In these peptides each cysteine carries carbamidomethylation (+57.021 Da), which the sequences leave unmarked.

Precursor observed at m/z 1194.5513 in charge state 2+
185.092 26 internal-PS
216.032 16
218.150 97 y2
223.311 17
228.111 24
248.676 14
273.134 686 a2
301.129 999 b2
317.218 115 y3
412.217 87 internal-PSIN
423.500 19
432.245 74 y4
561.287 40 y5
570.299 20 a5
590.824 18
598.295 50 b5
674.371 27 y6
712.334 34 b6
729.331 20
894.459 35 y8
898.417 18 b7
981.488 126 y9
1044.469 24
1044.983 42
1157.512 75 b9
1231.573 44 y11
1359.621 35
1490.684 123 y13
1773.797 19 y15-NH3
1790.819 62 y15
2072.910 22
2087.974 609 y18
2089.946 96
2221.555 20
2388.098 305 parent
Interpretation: HYPSINWMQSYSGYLEDVAK [very high]
Cleavages seen: 12 of 19 | Species: Nitrososphaera viennensis | Residues the ladder does not order: H1-Y2, P3-I5, M8-Q9, S10-Y11, G13-Y14, A19-K20

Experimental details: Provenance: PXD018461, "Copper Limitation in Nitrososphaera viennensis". This one is from Nitrososphaera viennensis EN76. Recorded for this sample: strain: EN76; material: cells; treatment: copper limitation (TETA chelator); time: 13 days; extract: TRIzol protein extract. Digestion protease: trypsin. For these measurements the instrument was Q Exactive Plus. Fragment m/z values are singly charged equivalents where a charge could be assigned, and as recorded otherwise.